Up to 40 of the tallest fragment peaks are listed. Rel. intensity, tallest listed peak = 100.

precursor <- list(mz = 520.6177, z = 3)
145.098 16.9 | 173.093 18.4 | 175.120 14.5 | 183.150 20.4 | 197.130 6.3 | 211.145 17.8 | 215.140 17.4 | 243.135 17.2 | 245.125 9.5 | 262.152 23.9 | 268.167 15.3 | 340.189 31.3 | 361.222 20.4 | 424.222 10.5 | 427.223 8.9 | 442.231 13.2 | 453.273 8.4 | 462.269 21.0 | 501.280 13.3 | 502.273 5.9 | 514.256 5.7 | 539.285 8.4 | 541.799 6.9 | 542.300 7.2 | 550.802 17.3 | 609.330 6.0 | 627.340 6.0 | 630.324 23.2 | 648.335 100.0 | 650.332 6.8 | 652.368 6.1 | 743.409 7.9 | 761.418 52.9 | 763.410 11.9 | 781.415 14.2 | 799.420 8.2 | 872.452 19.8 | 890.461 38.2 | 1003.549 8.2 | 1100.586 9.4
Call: ATISSPLELEGTVSR
ID confidence: 99%
PTMs: none; Error: +7.1 ppm; Protein: BLOC-1-related complex subunit 6 (BORCS6, Q96GS4); Position in protein: 195-209
Assignments: 145.098 is a2+, 173.093 is b2+, 175.120 is y1+, 183.150 is PL-CO internal, 197.130 is TI-H2O internal, 211.145 is PL internal, 215.140 is TI internal, 243.135 is LE internal, 245.125 is y2-NH3+, 262.152 is y2+, 268.167 is b3-H2O+, 340.189 is PLE internal, 361.222 is y3+, 427.223 is SPLE internal, 442.231 is b5-H2O+, 453.273 is PLEL internal, 462.269 is y4+, 501.280 is y5-H2O+, 502.273 is y9++, 539.285 is b6-H2O+, 541.799 is y10-H2O++, 542.300 is y10-H2O++ iso1, 550.802 is y10++, 630.324 is y6-H2O+, 648.335 is y6+, 652.368 is b7-H2O+, 743.409 is y7-H2O+, 761.418 is y7+, 781.415 is b8-H2O+, 799.420 is b8+, 872.452 is y8-H2O+, 890.461 is y8+, 1003.549 is y9+

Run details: organism=Homo sapiens. Peptides were produced with trypsin as the protease. Fragmentation type: HCD.